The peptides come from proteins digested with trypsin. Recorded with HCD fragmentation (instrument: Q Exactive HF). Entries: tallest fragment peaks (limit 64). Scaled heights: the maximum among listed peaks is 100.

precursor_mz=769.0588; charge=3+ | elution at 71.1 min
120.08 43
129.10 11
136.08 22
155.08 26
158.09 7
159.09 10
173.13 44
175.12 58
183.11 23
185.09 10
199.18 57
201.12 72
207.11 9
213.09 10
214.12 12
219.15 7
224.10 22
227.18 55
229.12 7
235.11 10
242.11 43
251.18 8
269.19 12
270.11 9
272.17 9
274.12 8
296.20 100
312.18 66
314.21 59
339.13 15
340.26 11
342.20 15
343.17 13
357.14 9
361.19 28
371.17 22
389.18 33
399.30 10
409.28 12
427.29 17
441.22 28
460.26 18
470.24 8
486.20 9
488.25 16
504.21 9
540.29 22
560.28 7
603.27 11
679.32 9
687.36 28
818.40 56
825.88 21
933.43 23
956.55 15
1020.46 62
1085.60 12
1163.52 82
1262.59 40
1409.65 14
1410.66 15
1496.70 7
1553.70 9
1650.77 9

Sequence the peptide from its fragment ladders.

Precursor at m/z 769.0588 and 3+, hence neutral mass 2304.155 Da.

Reading from the C-terminal end, the y series starts at water plus a proton (19.018):
y1 175.12: +156.10 = R
y2 312.18: +137.06 = H
y3 441.22: +129.04 = E
y4 540.29: +99.07 = V
y5 687.36: +147.07 = F
y6 818.40: +131.04 = M
y7 933.43: +115.03 = D
y8 1020.46: +87.03 = S
y9 1163.52: +143.06 = E(+14.02)
y10 1262.59: +99.07 = V
y11 1409.65: +147.06 = F
y13 1553.70: +144.05 = maybe G + S; order not shown
y14 1650.77: +97.07 = P
Interval from the last y ion to the full peptide (MH+): 654.39 = a gap (residues unknown)

Starting from a proton (1.007), the b series reads from the N-terminus:
b2 201.12: +200.11 = maybe L/I + S, or T + V; order not shown
b3 314.21: +113.09 = L/I
b4 427.29: +113.08 = L/I

Across the two ladders, b 427.29 to the complement of y 1650.77: 228.11 = maybe D + L/I, or E + V, or M + P; order not shown

Partial sequence: [200.11 Da]LL[228.11 Da]P[144.05 Da]FVE(+14.02)SDMFVEHR. Leu and Ile weigh the same, so both are written L.

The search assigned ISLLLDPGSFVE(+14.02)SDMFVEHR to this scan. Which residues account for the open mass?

200.11 = IS (calculated 200.116)
228.11 = LD (calculated 228.111)
144.05 = GS (calculated 144.053)
The whole peptide comes to 2304.146 Da, against 2304.155 measured.

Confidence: 90%
Assigned peaks: imm F 120.08 | PG internal 155.08 | y1-NH3 158.09 | a2 173.13 | y1 175.12 | b2-H2O 183.11 | DP-CO internal 185.09 | LL-CO internal 199.18 | b2 201.12 | SF-CO internal 207.11 | DP internal 213.09 | PGS-H2O internal 224.10 | LL internal 227.18 | LD internal 229.12 | SF internal 235.11 | PGS internal 242.11 | DPG internal 270.11 | b3-H2O 296.20 | y2 312.18 | b3 314.21 | LLL internal 340.26 | LLD internal 342.20 | DPGS internal 357.14 | PGSF internal 389.18 | a4 399.30 | b4-H2O 409.28 | b4 427.29 | y3 441.22 | PGSFV internal 488.25 | y4 540.29 | y5 687.36 | y6 818.40 | y14^2 825.88 | y7 933.43 | y8 1020.46 | y9 1163.52 | y10 1262.59 | y11 1409.65 | y11 M+1 1410.66 | y13 1553.70 | y14 1650.77